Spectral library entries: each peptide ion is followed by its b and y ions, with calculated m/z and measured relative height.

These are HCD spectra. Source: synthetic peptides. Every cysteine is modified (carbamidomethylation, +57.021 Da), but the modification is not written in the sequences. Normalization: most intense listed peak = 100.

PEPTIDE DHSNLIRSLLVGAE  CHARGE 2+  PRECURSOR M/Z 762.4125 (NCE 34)
253.09 / 100 b(2)
518.78 / 52 b(9)^2
575.32 / 44 b(10)^2
148.06 / 42 y(1)
462.24 / 32 b(8)^2
1271.73 / 27 y(12)
219.10 / 20 y(2)
1149.64 / 20 b(10)
653.37 / 15 b(12)^2
340.13 / 14 b(3)
1036.55 / 13 b(9)
276.12 / 12 y(3)
1184.70 / 12 y(11)
624.86 / 11 b(11)^2
375.19 / 10 y(4)
957.57 / 10 y(9)
567.25 / 9 b(5)
844.49 / 9 y(8)
454.17 / 7 b(4)
1070.66 / 6 y(10)
1248.71 / 6 b(11)
418.72 / 5 b(7)^2
680.34 / 4 b(6)
923.47 / 4 b(8)
1305.73 / 4 b(12)
688.89 / 3 b(13)^2
836.44 / 3 b(7)
488.27 / 2 y(5)
704.90 / 2 y(13)^2

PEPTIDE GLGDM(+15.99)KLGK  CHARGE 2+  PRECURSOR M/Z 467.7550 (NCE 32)
764.40 / 100 y(7)
382.70 / 61 y(7)^2
171.11 / 53 b(2)
204.13 / 30 y(2)
439.24 / 22 y(8)^2
592.35 / 22 y(5)
317.22 / 18 y(3)
296.68 / 14 y(5)^2
147.11 / 11 y(1)
445.31 / 11 y(4)
707.38 / 11 y(6)
618.29 / 9 b(6)
228.13 / 8 b(3)
354.19 / 7 y(6)^2
731.38 / 5 b(7)
343.16 / 3 b(4)
490.20 / 2 b(5)
788.40 / 2 b(8)

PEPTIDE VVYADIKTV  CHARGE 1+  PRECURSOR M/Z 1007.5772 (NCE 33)
548.27 / 100 b(5)
199.14 / 71 b(2)
347.23 / 51 y(3)
362.21 / 51 b(3)
890.50 / 25 b(8)
433.24 / 21 b(4)
661.36 / 16 b(6)
460.31 / 13 y(4)
219.13 / 7 y(2)
575.34 / 7 y(5)
646.38 / 6 y(6)
809.44 / 6 y(7)
789.45 / 3 b(7)

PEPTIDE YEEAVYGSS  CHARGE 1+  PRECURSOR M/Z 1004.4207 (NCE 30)
493.19 / 100 b(4)
293.11 / 82 b(2)
422.16 / 60 b(3)
592.26 / 23 b(5)
413.17 / 16 y(4)
193.08 / 8 y(2)
512.24 / 6 y(5)
755.32 / 5 b(6)